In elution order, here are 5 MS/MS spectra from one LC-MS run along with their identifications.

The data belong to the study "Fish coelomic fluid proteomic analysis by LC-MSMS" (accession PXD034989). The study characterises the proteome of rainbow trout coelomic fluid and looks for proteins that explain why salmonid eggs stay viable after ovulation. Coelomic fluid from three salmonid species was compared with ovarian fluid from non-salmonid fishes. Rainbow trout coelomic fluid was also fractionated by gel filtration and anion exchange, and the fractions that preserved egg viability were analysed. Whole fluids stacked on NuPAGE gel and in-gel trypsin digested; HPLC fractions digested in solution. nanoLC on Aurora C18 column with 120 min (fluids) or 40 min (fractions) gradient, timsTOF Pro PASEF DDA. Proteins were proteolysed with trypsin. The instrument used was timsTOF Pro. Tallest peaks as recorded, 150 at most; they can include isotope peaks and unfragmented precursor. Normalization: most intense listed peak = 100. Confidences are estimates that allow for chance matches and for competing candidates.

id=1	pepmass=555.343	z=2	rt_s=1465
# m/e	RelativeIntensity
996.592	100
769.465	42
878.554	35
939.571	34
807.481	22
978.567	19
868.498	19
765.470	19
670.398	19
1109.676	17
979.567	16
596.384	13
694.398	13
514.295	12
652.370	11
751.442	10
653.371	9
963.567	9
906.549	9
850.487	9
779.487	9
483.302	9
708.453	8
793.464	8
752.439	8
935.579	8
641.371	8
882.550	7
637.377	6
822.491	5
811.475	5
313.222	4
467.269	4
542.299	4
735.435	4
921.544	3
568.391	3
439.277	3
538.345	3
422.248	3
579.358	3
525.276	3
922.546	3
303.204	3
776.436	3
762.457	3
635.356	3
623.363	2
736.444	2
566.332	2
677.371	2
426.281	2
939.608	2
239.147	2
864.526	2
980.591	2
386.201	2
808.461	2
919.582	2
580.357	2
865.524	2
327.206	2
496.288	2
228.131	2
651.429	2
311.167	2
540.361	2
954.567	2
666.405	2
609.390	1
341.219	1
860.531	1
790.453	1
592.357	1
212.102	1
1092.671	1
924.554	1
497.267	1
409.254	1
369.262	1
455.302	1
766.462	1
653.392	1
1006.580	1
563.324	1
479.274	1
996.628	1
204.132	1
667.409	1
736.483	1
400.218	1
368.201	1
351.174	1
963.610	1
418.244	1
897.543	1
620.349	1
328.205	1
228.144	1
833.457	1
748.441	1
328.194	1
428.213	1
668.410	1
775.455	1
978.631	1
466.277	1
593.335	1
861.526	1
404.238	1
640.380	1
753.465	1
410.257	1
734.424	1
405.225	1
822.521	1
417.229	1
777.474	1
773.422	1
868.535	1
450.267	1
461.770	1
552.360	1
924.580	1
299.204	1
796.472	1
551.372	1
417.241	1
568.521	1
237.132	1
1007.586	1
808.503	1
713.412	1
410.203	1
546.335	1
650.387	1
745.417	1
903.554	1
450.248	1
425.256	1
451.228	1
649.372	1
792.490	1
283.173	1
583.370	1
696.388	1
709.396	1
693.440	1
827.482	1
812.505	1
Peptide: LGGIVRPNVGK, 99%
Theoretical neutral mass: 1108.6717 Da
Backbone bonds with an ion: 10 of 10
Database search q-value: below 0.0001
Peak labels: 204.132: y2, 303.204: y3, 417.241: y4, 514.295: y5, 670.398: y6, 769.465: y7, 882.550: y8, 939.571: y9, 996.592: y10, 228.131: b3, 341.219: b4, 596.384: b6, 693.440: b7, 807.481: b8, 404.238: b8(2+), 906.549: b9, 963.567: b10, 400.218: y4-17, 497.267: y5-17, 461.770: y9-17(2+), 579.358: b6-17, 790.453: b8-17, 313.222: a4, 568.391: a6, 779.487: a8, 878.554: a9, 935.579: a10, 546.335: parent-18(2+), 1109.676: parent, 212.102: internal-PN, 368.201: internal-RPN, 369.262: internal-IVR, 426.281: internal-GIVR, 467.269: internal-VRPN, 580.357: b6-17 13C

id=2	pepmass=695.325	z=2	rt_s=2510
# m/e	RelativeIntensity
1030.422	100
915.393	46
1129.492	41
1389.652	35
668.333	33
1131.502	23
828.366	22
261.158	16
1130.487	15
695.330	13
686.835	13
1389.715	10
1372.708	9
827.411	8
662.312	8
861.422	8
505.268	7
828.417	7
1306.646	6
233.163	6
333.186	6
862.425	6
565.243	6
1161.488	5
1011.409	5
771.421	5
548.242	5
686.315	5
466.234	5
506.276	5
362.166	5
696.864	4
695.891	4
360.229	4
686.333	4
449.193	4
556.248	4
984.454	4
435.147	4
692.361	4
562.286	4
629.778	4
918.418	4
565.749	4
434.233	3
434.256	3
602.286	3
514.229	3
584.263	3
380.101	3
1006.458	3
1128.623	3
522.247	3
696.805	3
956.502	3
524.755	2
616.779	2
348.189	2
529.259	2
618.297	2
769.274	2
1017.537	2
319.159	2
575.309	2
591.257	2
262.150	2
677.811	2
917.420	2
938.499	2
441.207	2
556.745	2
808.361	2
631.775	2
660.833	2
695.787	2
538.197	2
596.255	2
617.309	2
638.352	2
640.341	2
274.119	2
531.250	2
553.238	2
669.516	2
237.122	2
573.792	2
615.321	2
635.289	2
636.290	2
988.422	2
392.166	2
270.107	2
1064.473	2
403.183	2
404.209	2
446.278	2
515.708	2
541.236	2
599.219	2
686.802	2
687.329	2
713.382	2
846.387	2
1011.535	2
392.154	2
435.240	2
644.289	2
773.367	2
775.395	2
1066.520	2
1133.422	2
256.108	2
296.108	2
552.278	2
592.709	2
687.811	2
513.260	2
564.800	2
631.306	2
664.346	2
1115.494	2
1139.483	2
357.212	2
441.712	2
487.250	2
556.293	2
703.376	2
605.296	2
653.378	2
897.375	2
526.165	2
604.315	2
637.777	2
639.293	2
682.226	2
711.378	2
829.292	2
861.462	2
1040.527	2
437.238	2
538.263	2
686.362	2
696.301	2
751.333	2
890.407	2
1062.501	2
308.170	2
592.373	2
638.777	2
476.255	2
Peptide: IFVDSC[+57.0215]YATASR, 99%
Theoretical neutral mass: 1388.6395 Da
Backbone bonds with an ion: 9 of 11
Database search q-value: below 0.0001
Peak labels: 262.150: y2, 333.186: y3, 434.233: y4, 505.268: y5, 668.333: y6, 828.366: y7, 915.393: y8, 1030.422: y9, 515.708: y9(2+), 1129.492: y10, 565.243: y10(2+), 261.158: b2, 360.229: b3, 562.286: b5, 897.375: y8-18, 449.193: y8-18(2+), 556.248: y10-18(2+), 629.778: y11-18(2+), 233.163: a2, 686.315: parent-18(2+), 686.802: parent-17(2+), 362.166: internal-FVD, 435.240: y4 13C, 506.276: y5 13C, 556.745: y10-18(2+) 13C, 565.749: y10(2+) 13C, 1130.487: y10 13C
Probable second peptide in the scan: QSLEASLAETEGR, charge 2, m/z 695.84; its peaks: 529.259: b5, 775.395: y7, 862.425: y8, 1062.501: y10

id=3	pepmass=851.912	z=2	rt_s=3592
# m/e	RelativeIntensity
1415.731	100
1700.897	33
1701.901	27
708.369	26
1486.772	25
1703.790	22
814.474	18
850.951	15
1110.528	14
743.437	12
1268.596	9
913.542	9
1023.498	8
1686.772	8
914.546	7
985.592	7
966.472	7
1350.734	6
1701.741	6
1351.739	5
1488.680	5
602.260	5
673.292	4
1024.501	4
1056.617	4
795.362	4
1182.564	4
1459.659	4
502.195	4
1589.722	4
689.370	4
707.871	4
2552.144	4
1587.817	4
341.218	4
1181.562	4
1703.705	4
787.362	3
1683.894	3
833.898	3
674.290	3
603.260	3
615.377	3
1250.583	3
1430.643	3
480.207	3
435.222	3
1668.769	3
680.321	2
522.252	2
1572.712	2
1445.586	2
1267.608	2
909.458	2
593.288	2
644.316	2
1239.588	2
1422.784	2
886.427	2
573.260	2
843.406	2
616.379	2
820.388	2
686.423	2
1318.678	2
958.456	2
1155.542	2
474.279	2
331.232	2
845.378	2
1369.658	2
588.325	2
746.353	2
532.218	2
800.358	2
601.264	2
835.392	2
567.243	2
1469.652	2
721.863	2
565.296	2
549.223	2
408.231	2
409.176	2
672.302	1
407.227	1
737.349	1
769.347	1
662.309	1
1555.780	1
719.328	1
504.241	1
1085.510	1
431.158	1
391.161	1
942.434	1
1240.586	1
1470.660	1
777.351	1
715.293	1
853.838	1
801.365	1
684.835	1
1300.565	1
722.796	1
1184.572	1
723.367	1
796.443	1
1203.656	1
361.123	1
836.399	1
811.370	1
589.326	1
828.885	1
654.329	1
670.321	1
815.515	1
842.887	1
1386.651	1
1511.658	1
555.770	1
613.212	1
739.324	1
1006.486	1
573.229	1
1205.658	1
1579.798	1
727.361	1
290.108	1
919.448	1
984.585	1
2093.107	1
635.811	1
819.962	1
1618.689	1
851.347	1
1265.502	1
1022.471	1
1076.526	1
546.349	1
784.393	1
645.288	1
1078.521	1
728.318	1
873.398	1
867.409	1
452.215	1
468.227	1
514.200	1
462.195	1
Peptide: ITGYSASGGGYTNWIR, 99%
Theoretical neutral mass: 1701.8111 Da
Backbone bonds with an ion: 11 of 15
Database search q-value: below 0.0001
Peak labels: 474.279: y3, 588.325: y4, 689.370: y5, 909.458: y7, 966.472: y8, 1023.498: y9, 1110.528: y10, 555.770: y10(2+), 1181.562: y11, 1268.596: y12, 1488.680: y14, 1589.722: y15, 795.362: y15(2+), 435.222: b4, 522.252: b5, 593.288: b6, 680.321: b7, 737.349: b8, 1250.583: y12-18, 1572.712: y15-17, 504.241: b5-18, 662.309: b7-18, 719.328: b8-18, 1511.658: b15-17, 407.227: a4, 565.296: a6, 843.406: parent-17(2+), 589.326: y4 13C, 1024.501: y9 13C, 1182.564: y11 13C
Probable second peptide in the scan: ITAPDM[+15.9949]AAVAGAANVAIK, charge 2, m/z 850.45; its peaks: 331.232: y3, 615.377: y6, 645.288: b6, 743.437: y8, 787.362: b8, 814.474: y9, 886.427: b9, 913.542: y10, 984.585: y11

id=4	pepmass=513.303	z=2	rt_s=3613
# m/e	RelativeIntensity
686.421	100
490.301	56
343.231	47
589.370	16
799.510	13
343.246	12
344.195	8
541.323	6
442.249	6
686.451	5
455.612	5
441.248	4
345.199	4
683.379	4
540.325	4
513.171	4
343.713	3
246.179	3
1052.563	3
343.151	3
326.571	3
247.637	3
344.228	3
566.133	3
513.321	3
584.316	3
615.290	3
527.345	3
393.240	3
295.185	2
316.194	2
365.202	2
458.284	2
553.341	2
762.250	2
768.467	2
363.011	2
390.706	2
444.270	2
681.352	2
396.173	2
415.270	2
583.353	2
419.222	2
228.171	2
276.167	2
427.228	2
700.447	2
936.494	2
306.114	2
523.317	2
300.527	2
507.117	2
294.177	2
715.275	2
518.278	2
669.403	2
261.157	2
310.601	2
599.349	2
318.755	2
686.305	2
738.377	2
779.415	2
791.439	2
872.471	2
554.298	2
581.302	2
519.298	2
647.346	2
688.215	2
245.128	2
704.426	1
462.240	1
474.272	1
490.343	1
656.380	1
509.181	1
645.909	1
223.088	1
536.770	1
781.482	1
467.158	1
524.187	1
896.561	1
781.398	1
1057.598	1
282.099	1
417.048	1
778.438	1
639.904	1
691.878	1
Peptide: EPIPVFPVK, 99%
Theoretical neutral mass: 1024.5957 Da
Backbone bonds with an ion: 7 of 8
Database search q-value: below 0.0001
Peak labels: 246.179: y2, 343.231: y3, 490.301: y4, 589.370: y5, 295.185: y5(2+), 686.421: y6, 343.713: y6(2+), 799.510: y7, 896.561: y8, 683.379: b6, 228.171: y2-18, 669.403: y6-17, 419.222: b4-18, 245.128: internal-FP, 344.195: internal-PVF, 441.248: internal-PVFP, 345.199: internal-PVF 13C

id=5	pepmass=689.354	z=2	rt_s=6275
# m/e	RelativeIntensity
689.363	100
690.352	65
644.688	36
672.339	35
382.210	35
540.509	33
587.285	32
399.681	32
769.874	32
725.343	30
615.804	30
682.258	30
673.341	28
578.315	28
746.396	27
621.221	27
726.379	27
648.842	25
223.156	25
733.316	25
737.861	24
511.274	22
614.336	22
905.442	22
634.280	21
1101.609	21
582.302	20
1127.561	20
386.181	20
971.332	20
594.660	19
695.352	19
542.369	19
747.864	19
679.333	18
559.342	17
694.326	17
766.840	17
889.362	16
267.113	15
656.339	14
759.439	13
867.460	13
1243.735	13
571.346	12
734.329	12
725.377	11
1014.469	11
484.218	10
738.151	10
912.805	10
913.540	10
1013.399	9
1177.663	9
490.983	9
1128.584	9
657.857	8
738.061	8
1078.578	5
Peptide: HILM[+15.9949]AAFQAGFR, 90%
Theoretical neutral mass: 1376.7023 Da
Backbone bonds with an ion: 6 of 11
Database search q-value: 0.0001
Peak labels: 578.315: y5, 725.377: y6, 867.460: y8, 1014.469: y9, 1127.561: y10, 511.274: b4, 582.302: b5, 223.156: a2, 689.363: parent(2+)